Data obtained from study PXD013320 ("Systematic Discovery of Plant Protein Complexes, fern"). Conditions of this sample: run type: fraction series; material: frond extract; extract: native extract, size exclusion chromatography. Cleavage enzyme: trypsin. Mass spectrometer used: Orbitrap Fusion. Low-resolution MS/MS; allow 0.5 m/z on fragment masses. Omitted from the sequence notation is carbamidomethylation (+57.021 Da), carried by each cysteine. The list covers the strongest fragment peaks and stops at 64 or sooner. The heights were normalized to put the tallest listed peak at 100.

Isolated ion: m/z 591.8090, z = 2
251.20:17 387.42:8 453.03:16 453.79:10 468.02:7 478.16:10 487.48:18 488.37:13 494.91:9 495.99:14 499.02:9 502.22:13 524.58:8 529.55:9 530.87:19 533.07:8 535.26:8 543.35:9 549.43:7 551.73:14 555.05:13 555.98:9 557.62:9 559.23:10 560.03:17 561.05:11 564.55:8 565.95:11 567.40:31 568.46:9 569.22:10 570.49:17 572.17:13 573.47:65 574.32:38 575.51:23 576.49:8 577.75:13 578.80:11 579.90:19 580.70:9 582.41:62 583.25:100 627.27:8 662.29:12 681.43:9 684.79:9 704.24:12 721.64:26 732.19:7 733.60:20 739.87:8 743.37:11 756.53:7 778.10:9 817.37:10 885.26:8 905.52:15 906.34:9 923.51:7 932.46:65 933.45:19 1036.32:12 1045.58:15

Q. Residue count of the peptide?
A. Residue count: 10.

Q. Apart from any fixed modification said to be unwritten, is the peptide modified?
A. The answer is no.

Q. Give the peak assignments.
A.
- 502.22: y4
- 704.24: y6 +SD
- 817.37: y7 +L
- 932.46: y8 +D
- 1045.58: y9 +L
- 251.20: b2 +HL
- 681.43: b6
- 923.51: b8 +NQ
- 549.43: b5-17
- 905.52: b8-18
- 583.25: p-18^2+
- 906.34: b8-18 isotope
- 933.45: y8 isotope

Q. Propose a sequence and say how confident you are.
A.
1) HLDLSDNQIK (0.99)

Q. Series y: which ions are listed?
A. y4, y6, y7, y8 and y9.

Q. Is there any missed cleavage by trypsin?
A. No missed cleavages.

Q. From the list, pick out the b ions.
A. b2, b6 and b8.